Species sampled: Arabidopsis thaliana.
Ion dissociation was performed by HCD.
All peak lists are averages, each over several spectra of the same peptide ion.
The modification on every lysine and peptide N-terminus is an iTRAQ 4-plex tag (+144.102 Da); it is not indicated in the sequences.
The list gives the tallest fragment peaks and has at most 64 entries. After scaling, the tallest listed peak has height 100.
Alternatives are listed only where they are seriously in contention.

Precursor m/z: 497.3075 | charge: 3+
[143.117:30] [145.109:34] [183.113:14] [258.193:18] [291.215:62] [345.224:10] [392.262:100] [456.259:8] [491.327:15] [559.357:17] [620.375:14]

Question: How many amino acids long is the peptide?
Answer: Residues: 11.

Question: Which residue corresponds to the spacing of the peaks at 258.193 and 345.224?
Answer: The residue matching the gap of 87.031 is serine (S), residue mass 87.032.

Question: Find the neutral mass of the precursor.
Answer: M = (m/z − 1.00728) × 3 = 1488.901 Da.

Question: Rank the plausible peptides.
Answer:
#1 LSELLGIEVTK (confident, 99%)

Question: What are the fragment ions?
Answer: 392.262 (y2); 291.215 (y1); 145.109 (whole tag); 258.193 (b1); 491.327 (y3); 620.375 (y4); 345.224 (b2); 456.259 (b3-H2O)